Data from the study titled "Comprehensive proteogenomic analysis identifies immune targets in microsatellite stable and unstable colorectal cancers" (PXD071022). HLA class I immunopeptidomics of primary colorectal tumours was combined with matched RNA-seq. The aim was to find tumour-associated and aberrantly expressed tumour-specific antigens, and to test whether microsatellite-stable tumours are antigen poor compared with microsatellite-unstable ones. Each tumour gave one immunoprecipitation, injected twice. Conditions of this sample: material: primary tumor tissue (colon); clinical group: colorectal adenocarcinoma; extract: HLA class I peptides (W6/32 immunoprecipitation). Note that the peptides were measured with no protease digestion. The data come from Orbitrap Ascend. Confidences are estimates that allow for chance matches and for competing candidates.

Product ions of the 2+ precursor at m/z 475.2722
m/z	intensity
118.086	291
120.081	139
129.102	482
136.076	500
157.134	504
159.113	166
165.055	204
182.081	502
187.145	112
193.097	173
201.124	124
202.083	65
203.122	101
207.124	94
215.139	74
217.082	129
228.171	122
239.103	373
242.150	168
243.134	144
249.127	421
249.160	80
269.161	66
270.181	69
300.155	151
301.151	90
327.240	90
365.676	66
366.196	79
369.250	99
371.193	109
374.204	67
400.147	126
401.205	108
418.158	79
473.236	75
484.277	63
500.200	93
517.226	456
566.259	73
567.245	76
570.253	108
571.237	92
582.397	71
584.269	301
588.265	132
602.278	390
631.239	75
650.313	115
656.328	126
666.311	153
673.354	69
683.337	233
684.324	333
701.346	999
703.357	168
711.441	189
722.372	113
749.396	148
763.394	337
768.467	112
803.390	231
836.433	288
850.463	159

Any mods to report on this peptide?
No reportable modification.

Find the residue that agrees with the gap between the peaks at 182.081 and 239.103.
The match is glycine (G): gap 57.022, residue mass 57.021.

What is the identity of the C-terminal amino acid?
Tyrosine (Y).

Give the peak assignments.
y1 +Y = 182.081, y2 +G = 239.103, y7 = 722.372, y8 +K = 850.463, b2 +VK = 228.171, b6 = 582.397, b7 +E = 711.441, b8 +G = 768.467, Imm-Y = 136.076

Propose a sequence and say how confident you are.
#1 VKIGALEGY - 0.99
Further peaks fit a co-eluting peptide: ALDTSNVMV [z=2] - y1 = 118.086, y2 = 249.127, b3 = 300.155, b4 = 401.205, b6 = 602.278, b7 = 701.346